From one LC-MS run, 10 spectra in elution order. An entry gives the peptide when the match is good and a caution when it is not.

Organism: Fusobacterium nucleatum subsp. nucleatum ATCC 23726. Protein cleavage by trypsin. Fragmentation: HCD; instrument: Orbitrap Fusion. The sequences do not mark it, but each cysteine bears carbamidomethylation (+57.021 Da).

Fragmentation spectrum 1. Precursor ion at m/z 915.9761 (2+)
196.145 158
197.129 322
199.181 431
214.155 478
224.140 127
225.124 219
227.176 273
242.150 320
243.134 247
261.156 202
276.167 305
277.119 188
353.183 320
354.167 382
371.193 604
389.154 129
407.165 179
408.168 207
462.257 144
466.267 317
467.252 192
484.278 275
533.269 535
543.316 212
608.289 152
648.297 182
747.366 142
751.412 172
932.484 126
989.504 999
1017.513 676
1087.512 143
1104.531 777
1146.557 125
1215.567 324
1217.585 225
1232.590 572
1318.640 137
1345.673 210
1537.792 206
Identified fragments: 1017.51 -> y9; 199.18 -> a2; 227.18 -> b2; 1217.59 -> y11; 462.26 -> y4; 1318.64 -> y12; 1146.56 -> y10
Top hit: IIANTTAEPLETDSEVK - fairly confident
Precursor mass error: +6.4 ppm
Neutral mass: 1829.938 Da
Probably mixed in: QIELIENGGKVDQETR (2+, m/z 914.97): 242.15 -> b2; 276.17 -> y2; 371.19 -> b3; 484.28 -> b4; 533.27 -> y4; 648.30 -> y5; 747.37 -> y6; 932.48 -> y8; 989.50 -> y9; 1232.59 -> y11; 1345.67 -> y12

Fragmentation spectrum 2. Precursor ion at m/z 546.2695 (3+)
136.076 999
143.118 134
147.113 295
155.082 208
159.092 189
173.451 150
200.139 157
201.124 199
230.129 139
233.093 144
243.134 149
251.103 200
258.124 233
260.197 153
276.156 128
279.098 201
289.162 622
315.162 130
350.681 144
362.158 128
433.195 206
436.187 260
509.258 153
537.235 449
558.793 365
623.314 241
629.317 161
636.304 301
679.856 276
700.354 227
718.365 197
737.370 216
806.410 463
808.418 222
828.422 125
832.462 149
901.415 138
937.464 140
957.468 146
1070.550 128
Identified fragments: 136.08 -> imm. Y; 289.16 -> y2; 558.79 -> y9(2+); 679.86 -> y11(2+); 623.31 -> y10(2+); 737.37 -> y12(2+); 279.10 -> b2; 251.10 -> a2; 509.26 -> y8(2+); 901.42 -> y7-17
Top hit: YDLEVVTQERDNR - confident
Precursor mass error: +0.9 ppm
Neutral mass: 1635.787 Da

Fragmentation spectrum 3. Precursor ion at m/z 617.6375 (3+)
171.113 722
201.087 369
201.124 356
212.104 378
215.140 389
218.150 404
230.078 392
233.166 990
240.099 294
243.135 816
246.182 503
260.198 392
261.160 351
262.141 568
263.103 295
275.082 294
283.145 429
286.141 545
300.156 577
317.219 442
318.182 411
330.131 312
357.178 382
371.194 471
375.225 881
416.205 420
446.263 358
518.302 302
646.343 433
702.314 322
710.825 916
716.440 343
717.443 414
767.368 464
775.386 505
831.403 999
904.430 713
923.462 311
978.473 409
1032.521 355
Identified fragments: 710.83 -> y12(2+); 171.11 -> b2; 904.43 -> y8; 300.16 -> EAV internal; 775.39 -> y7; 246.18 -> y2; 767.37 -> y13(2+); 317.22 -> y3; 646.34 -> y6; 318.18 -> b3; 446.26 -> y4; 1032.52 -> y9; 702.31 -> y12-17(2+); 330.13 -> EEA internal
Top hit: GLFLCNNKEEAEEAVK - confident
Precursor mass error: +1.4 ppm
Neutral mass: 1849.891 Da

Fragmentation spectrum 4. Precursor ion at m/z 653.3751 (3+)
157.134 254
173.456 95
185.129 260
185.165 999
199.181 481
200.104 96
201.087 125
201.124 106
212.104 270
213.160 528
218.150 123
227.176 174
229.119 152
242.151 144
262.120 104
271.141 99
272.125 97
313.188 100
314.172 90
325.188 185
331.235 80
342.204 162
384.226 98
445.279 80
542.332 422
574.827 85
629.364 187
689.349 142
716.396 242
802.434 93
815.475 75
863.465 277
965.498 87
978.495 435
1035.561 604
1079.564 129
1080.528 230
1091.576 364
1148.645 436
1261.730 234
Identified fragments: 1035.56 -> y9; 1148.65 -> y10; 185.13 -> b2; 157.13 -> a2; 1261.73 -> y11; 242.15 -> GAI internal; 313.19 -> AGAI internal; 271.14 -> AAGA internal; 272.13 -> AEA internal; 200.10 -> AAG internal; 314.17 -> b3; 574.83 -> y10(2+); 815.48 -> y7
Top hit: LAEAAGAIIIGYNVRPTTK - fairly confident
Precursor mass error: +1.9 ppm
Neutral mass: 1957.103 Da
Probably mixed in: VIIDFSSPNIAK (2+, m/z 652.37): 213.16 -> b2; 218.15 -> y2; 331.24 -> y3; 445.28 -> y4; 542.33 -> y5; 629.36 -> y6; 716.40 -> y7; 863.47 -> y8; 978.50 -> y9; 1091.58 -> y10

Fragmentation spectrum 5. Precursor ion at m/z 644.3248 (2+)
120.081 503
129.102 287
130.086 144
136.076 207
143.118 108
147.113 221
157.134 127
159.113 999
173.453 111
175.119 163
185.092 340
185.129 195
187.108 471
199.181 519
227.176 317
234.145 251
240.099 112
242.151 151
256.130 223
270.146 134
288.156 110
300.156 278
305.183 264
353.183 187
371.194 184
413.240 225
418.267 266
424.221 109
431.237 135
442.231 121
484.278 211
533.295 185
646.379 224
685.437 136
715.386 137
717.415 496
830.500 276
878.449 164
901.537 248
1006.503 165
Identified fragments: 120.08 -> imm. F; 129.10 -> y1-18; 147.11 -> y1; 136.08 -> imm. Y; 130.09 -> y1-17; 143.12 -> a2
Top hit: LGIGMYSFTGNK - tentative
Neutral mass: 1286.635 Da

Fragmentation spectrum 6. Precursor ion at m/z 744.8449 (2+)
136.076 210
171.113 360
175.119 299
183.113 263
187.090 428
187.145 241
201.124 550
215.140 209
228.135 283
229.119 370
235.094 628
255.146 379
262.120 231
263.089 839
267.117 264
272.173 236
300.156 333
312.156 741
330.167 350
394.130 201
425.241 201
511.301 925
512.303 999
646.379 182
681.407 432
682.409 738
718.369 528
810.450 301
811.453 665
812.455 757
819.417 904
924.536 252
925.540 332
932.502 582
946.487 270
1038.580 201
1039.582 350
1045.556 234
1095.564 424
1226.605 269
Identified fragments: 819.42 -> y7; 263.09 -> b2; 235.09 -> a2; 932.50 -> y8; 718.37 -> y6; 1095.56 -> y9; 175.12 -> y1; 1226.61 -> y10; 136.08 -> imm. Y; 394.13 -> b3
Top hit: MMMYLTGMQNIR - confident
Precursor mass error: -0.3 ppm
Neutral mass: 1487.675 Da
Probably mixed in: DLTIVANDTGLIDK (2+, m/z 744.40): 229.12 -> b2; 330.17 -> b3; 646.38 -> y6; 946.49 -> y9; 1045.56 -> y10

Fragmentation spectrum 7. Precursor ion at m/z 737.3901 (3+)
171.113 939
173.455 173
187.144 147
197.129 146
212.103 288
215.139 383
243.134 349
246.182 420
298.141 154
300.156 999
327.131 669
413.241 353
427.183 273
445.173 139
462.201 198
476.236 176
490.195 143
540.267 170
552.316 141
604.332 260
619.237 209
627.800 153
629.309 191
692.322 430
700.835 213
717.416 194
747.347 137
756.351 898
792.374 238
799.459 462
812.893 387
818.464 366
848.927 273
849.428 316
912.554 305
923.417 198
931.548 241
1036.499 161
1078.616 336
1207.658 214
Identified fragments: 912.55 -> y8; 792.37 -> b6; 923.42 -> b7; 629.31 -> b5; 1036.50 -> b8
Top hit: RDIPM[+15.9949]YMIVYPLQNVITK - fairly confident
Precursor mass error: -7.0 ppm
Neutral mass: 2209.148 Da
Probably mixed in: GLELVPNDYEFLTLKDDVK (3+, m/z 736.72): 171.11 -> b2; 246.18 -> y2; 300.16 -> b3; 413.24 -> b4; 476.24 -> y4; 604.33 -> y5; 717.42 -> y6; 818.46 -> y7; 931.55 -> y8; 1078.62 -> y9; 1207.66 -> y10

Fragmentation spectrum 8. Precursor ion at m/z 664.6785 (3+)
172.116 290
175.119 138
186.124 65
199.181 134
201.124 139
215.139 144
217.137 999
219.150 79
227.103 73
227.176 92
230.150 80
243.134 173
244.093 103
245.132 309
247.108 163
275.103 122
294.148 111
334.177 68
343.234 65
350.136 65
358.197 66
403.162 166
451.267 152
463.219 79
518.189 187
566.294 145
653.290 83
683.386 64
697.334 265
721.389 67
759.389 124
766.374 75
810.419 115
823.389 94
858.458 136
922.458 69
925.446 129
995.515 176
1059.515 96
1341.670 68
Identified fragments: 217.14 -> a2; 245.13 -> b2; 995.52 -> y9-64; 858.46 -> y8-64; 759.39 -> y7-64; 294.15 -> y2; 1059.52 -> y9; 823.39 -> y7; 230.15 -> y2-64; 463.22 -> LEYG internal; 922.46 -> y8; 334.18 -> YGL internal; 343.23 -> y3-64; 350.14 -> EYG internal
Top hit: MLLEYGLIHVVDSDLM[+15.9949]K - fairly confident
Precursor mass error: +1.5 ppm
Neutral mass: 1991.014 Da

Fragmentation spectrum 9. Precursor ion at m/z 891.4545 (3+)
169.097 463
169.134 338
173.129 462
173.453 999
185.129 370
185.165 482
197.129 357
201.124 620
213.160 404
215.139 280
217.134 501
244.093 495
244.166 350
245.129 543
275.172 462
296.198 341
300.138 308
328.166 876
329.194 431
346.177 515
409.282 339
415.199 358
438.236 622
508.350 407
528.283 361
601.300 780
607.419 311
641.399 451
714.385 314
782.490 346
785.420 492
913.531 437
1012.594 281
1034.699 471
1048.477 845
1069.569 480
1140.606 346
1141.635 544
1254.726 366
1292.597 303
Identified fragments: 328.17 -> PFT-18 internal; 601.30 -> y5; 438.24 -> y4; 201.12 -> b2; 346.18 -> PFT internal; 785.42 -> y7; 1069.57 -> y10; 173.13 -> a2; 275.17 -> y3; 528.28 -> b5-18; 1140.61 -> y11; 714.39 -> y6; 300.14 -> PAM internal
Top hit: ISPFTIPAMIENM[+15.9949]AAGNIAIYYGAK - tentative; or ISPFTIPAM[+15.9949]IENMAAGNIAIYYGAK - doubtful
These differ only in where the modification sits.
Neutral mass: 2671.342 Da

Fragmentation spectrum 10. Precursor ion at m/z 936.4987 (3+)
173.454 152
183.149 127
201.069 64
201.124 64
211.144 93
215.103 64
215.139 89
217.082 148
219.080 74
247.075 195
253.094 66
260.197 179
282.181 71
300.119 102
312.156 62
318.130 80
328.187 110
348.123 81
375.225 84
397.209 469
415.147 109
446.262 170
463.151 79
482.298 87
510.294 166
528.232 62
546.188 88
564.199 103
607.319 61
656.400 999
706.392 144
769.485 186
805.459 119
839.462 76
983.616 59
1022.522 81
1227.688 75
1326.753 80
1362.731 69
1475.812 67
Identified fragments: 656.40 -> y6; 397.21 -> PIAD internal; 247.08 -> b2; 769.49 -> y7; 260.20 -> y2; 446.26 -> y4; 510.29 -> PIADI internal; 217.08 -> DT internal; 183.15 -> IP-28 internal; 328.19 -> VVE internal; 564.20 -> b5; 300.12 -> TDT-18 internal; 211.14 -> IP internal; 215.14 -> TI internal; 546.19 -> b5-18; 375.23 -> y3; 348.12 -> b3; 1326.75 -> y12; 318.13 -> TDT internal; 463.15 -> b4; 839.46 -> y15(2+); 1227.69 -> y11; 219.08 -> a2; 282.18 -> PIA internal; 253.09 -> HD internal; 215.10 -> DV internal; 983.62 -> y9
Top hit: MDTDTIVAGLLHDVVEDTLIPIADIK - confident
Precursor mass error: +2.4 ppm
Neutral mass: 2806.474 Da